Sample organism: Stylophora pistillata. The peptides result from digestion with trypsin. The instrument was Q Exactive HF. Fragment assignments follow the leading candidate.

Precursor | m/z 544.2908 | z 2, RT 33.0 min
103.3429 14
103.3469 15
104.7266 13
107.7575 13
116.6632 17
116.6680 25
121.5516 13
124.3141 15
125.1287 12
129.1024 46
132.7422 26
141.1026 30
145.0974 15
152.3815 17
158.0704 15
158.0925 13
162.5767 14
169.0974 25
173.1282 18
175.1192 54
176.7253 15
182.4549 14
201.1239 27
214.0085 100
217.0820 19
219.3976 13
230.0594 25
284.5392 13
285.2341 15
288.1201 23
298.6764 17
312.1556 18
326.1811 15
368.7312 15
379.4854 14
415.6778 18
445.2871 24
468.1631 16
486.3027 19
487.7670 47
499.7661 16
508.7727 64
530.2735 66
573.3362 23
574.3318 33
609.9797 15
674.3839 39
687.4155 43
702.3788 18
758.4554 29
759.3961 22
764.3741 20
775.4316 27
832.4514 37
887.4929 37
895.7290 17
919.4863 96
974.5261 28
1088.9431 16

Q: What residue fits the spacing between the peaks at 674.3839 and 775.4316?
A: Gap: 101.0477 | Match: threonine (T) | Residue mass: 101.0477

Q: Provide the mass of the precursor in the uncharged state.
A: (m/z − 1.00728) × 2 = 1086.567 Da.

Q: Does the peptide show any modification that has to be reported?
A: No reportable modification.

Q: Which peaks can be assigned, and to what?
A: 175.1192 (y1+ +R) | 486.3027 (y4+ +PLT) | 573.3362 (y5+ +S) | 674.3839 (y6+ +T) | 775.4316 (y7+ +T) | 832.4514 (y8+ +G) | 919.4863 (y9+ +S) | 508.7727 (y10++ +P) | 169.0974 (b2+ +AP) | 158.0925 (y1-NH3+) | 499.7661 (y10-H2O++) | 141.1026 (a2+)

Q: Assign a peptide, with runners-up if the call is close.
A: APSGTTSPLTR, 99%

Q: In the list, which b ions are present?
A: b2.